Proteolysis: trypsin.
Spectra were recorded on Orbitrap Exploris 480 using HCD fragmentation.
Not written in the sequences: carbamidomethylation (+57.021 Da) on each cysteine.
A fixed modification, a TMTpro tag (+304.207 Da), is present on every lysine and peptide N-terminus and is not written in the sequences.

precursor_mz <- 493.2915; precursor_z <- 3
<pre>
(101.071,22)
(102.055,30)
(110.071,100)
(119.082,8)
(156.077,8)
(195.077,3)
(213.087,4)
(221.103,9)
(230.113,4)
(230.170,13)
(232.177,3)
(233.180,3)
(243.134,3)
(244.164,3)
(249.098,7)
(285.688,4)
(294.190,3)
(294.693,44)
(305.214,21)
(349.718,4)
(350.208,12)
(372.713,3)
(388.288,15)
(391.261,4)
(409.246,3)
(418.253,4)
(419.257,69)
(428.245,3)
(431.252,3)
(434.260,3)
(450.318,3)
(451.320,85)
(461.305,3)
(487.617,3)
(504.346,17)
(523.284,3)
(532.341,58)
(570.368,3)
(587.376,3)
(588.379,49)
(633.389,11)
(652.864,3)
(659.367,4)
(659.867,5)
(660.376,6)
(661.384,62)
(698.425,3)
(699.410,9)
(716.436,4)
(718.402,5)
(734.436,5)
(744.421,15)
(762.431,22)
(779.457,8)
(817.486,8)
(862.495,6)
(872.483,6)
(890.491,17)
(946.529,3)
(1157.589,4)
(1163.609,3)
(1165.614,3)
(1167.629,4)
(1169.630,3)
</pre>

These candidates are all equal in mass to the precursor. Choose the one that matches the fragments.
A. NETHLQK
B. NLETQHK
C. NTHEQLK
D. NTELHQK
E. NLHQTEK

B fits best. Matched b and y ions per candidate: 2 for A, 12 for B, 2 for C, 4 for D and 4 for E.

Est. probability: 0.99
Peak labels: 451.320 is y1 +K; 588.379 is y2 +H; 294.693 is y2^2+; 716.436 is y3 +Q; 817.486 is y4 +T; 409.246 is y4^2+; 946.529 is y5 +E; 419.257 is b1 +N; 532.341 is b2 +L; 661.384 is b3 +E; 762.431 is b4 +T; 890.491 is b5 +Q; 570.368 is y2-H2O; 698.425 is y3-H2O; 699.410 is y3-NH3; 350.208 is y3-NH3^2+; 744.421 is b4-H2O; 872.483 is b5-H2O; 391.261 is a1; 504.346 is a2; 633.389 is a3; 734.436 is a4; 862.495 is a5; 487.617 is precursor-NH3^3+; 230.113 is int. TQ; 243.134 is int. LE; 101.071 is imm(Q); 102.055 is imm(E); 110.071 is imm(H); 305.214 is tag ion